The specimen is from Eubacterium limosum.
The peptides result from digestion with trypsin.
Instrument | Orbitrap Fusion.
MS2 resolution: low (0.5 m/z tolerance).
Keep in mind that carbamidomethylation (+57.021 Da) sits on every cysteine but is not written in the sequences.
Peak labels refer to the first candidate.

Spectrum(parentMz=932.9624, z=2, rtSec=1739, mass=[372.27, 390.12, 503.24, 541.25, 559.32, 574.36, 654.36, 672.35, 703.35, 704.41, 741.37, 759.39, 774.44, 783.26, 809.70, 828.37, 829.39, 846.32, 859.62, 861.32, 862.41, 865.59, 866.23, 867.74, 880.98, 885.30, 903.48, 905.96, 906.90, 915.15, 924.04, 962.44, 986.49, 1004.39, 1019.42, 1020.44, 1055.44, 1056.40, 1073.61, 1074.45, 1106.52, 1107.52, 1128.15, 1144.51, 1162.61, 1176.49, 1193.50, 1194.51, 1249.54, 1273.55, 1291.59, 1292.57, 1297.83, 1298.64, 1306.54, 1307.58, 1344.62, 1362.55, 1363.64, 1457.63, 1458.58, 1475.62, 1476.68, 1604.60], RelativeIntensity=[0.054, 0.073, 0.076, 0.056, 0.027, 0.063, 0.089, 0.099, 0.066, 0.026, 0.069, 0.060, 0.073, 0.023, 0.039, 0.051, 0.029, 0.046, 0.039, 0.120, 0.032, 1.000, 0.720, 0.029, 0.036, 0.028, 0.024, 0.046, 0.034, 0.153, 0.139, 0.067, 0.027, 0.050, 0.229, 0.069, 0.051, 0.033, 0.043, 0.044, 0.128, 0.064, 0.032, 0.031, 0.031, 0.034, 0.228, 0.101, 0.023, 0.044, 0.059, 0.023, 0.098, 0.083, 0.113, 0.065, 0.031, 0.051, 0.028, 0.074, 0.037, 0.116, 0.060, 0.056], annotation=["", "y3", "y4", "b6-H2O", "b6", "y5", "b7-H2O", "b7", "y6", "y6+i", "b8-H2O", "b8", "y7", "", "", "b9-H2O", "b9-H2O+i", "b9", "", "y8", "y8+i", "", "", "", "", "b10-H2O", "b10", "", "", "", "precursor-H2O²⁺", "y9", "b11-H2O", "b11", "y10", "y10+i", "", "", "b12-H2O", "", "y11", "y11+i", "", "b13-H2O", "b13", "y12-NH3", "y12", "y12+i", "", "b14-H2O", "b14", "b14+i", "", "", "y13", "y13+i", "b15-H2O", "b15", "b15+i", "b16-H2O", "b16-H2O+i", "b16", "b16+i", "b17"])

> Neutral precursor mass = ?
From (m/z − 1.00728) × 2 we get 1863.910 Da.

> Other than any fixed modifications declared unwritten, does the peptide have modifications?
The answer is no.

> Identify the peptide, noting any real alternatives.
GSAETLLSSGTSAEALENK [confident, 99%]

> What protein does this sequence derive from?
Pyrroline-5-carboxylate reductase (proC, A0AAC9QS26), residues 209 to 227.

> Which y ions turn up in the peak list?
y3, y4, y5, y6, y7, y8, y9, y10, y11, y12 and y13.